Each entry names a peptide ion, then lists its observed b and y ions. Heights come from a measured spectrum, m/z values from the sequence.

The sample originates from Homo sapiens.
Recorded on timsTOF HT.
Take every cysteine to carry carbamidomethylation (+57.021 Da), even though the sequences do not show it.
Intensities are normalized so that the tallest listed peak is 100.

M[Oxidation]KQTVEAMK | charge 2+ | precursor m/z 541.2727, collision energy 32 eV
276.138 99 b_2
278.153 30 y_2
478.233 42 y_4
577.301 64 y_5
678.349 95 y_6
733.355 60 b_6
806.408 100 y_7
934.503 44 y_8

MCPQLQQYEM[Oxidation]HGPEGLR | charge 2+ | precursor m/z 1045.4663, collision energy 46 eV
345.224 100 y_3
571.320 94 y_5
628.341 59 y_6
758.332 56 b_6
912.436 73 y_8
1325.532 73 b_10
1573.743 46 y_13

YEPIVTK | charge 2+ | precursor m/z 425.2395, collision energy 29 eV
248.160 91 y_2
347.229 100 y_3
460.313 79 y_4
557.366 74 y_5
686.408 44 y_6

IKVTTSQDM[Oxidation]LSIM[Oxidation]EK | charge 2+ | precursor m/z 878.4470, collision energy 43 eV
242.186 89 b_2
341.255 63 b_3
423.191 51 y_3
536.275 45 y_4
543.350 46 b_5
623.307 100 y_5
736.391 57 y_6
758.441 53 b_7
873.468 41 b_8
883.426 56 y_7
998.453 38 y_8
1213.544 67 y_10
1333.703 32 b_12
1415.639 41 y_12

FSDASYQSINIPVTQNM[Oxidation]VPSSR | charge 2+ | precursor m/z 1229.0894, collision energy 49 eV
349.183 100 y_3
446.236 67 y_4
671.267 56 b_6
799.326 67 b_7
934.441 64 y_8
999.442 68 b_9
1035.489 44 y_9
1226.569 71 b_11
1231.610 89 y_11
1458.737 47 y_13
1658.853 37 y_15

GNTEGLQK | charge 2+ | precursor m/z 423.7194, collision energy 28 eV
273.119 5 b_3
275.171 6 y_2
388.255 12 y_3
402.162 3 b_4
445.277 100 y_4
572.267 3 b_6
574.320 59 y_5
675.367 69 y_6
789.410 3 y_7

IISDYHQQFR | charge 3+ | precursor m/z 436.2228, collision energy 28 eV
314.207 15 b_3
322.187 24 y_2
358.185 60 y_5²⁺
429.211 32 b_7²⁺
439.717 33 y_6²⁺
450.246 42 y_3
497.230 31 y_7²⁺
540.747 30 y_8²⁺
578.305 100 y_4
597.289 27 y_9²⁺
715.363 44 y_5
878.427 16 y_6
993.454 29 y_7
1080.486 19 y_8

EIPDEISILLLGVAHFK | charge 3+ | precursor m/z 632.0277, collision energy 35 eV
294.181 48 y_2
431.240 37 y_3
455.214 46 b_4
502.277 35 y_4
601.346 39 y_5
658.367 48 y_6
771.451 61 y_7
884.535 100 y_8
897.456 28 b_8
997.619 68 y_9
1110.703 30 y_10
1197.735 37 y_11

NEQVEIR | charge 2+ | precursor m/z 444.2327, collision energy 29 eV
288.203 22 y_2
372.151 18 b_3
417.246 27 y_3
471.220 14 b_4
516.314 29 y_4
644.373 100 y_5
773.415 48 y_6